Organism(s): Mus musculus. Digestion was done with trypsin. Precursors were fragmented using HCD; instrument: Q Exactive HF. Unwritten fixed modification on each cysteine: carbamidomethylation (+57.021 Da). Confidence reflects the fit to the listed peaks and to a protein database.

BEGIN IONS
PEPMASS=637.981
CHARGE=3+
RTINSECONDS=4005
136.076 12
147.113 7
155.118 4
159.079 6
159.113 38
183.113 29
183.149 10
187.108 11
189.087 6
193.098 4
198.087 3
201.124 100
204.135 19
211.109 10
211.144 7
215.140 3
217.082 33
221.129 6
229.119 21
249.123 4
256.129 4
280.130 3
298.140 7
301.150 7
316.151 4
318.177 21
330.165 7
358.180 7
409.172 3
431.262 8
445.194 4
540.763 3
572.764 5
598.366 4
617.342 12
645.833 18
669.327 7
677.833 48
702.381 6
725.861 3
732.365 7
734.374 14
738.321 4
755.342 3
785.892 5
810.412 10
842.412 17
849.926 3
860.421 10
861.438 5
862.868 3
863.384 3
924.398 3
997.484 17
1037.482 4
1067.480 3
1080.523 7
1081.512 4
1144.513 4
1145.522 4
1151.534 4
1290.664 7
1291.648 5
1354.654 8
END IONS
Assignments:
ion	m/z
y1+	147.113
internal-LP-CO	183.149
y2-NH3+	187.108
internal-SE-CO	189.087
a2+	201.124
y2+	204.135
b2-H2O+	211.109
internal-LP	211.144
internal-SE	217.082
b2+	229.119
b3-H2O+	298.140
y3-NH3+	301.150
b3+	316.151
y3+	318.177
internal-SEL	330.165
internal-PIM[Oxidation]	358.180
y4+	431.262
b4+	445.194
y9-CH4SO++	540.763
y9++	572.764
y5+	617.342
y11-CH4SO++	645.833
y11++	677.833
y12-CH4SO++	702.381
y12-NH3++	725.861
y6+	732.365
y12++	734.374
internal-PIM[Oxidation]HQD	738.321
y14-CH4SO++	810.412
y14++	842.412
y7+	860.421
y8+	997.484
y9-CH4SO+	1080.523
y9+	1144.513
y9+ 13C	1145.522
y11-CH4SO+	1290.664
y11+	1354.654
Match: [Acetyl]-SVSELPIM[Oxidation]HQDWLNGK
Reliability: fairly confident
Modifications: acetylation on the N-terminus and oxidation on M8
Molecular formula: C84H130N22O27S
Intensity explained: 74%
Bonds covered: 13 of 15
Neutral mass: 1910.921 Da
Order taken from the database: S1-V2, P6-I7